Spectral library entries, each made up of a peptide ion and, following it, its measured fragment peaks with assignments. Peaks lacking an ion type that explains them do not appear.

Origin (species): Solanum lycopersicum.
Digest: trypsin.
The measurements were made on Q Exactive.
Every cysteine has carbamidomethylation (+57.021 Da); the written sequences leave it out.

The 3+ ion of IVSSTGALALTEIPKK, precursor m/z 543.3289
129.065; 0.06 "GA internal"
129.103; 0.47 "y1-H2O+"
130.086; 0.08 "y1-NH3+"
147.113; 0.20 "y1+"
159.077; 0.10 "TG internal"
185.165; 1.00 "a2+"
187.109; 0.05 "VS internal"
197.128; 0.05 "LT-H2O internal"
213.160; 0.27 "b2+"
215.138; 0.08 "LT internal"
226.155; 0.43 "PK internal"
275.208; 0.05 "y2+"
369.214; 0.20 "b4-H2O+"
372.261; 0.83 "y3+"
415.219; 0.07 "ALTE internal"
485.346; 0.18 "y4+"
715.433; 0.24 "y6+"
828.522; 0.10 "y7+"
899.557; 0.44 "y8+"
1012.645; 0.25 "y9+"
1083.682; 0.09 "y10+"
1140.702; 0.08 "y11+"
Estimated confidence: good, 90%

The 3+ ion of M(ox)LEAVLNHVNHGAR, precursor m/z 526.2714
110.072; 0.99 "H immonium"
158.092; 0.10 "y1-NH3+"
175.119; 0.55 "y1+"
197.129; 0.21 "b2-CH4SO+"
201.087; 0.22 "EA internal"
215.139; 0.11 "LE-CO internal"
228.134; 0.12 "LN internal"
233.132; 1.00 "a2+"
243.136; 0.10 "LE internal"
261.127; 0.13 "b2+"
395.709; 0.41 "y7++"
440.235; 0.15 "y4+"
452.729; 0.14 "y8++"
554.282; 0.73 "y5+"
558.805; 0.14 "y10++"
585.807; 0.12 "y11-NH3++"
594.321; 0.15 "y11++"
650.339; 0.14 "y12-NH3++"
653.349; 0.61 "y6+"
790.404; 0.22 "y7+"
904.444; 0.36 "y8+"
Estimated confidence: firm, 99%

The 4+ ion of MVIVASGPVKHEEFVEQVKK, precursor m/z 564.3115
120.081; 0.07 "F immonium"
129.103; 0.39 "y1-H2O+"
130.087; 0.08 "y1-NH3+"
147.113; 0.16 "y1+"
203.121; 1.00 "a2+"
231.117; 0.32 "b2+"
275.208; 0.12 "y2+"
344.200; 0.04 "b3+"
604.661; 0.08 "y16+++"
631.381; 0.11 "y5+"
730.445; 0.04 "y6+"
798.939; 0.10 "y13++"
827.450; 0.12 "y14++"
870.967; 0.31 "y15++"
877.517; 0.04 "y7+"
906.489; 0.41 "y16++"
906.987; 0.52 "y16++ isotope"
956.017; 0.15 "y17++"
1135.595; 0.04 "y9+"
1272.648; 0.15 "y10+"
Estimated confidence: firm, 99%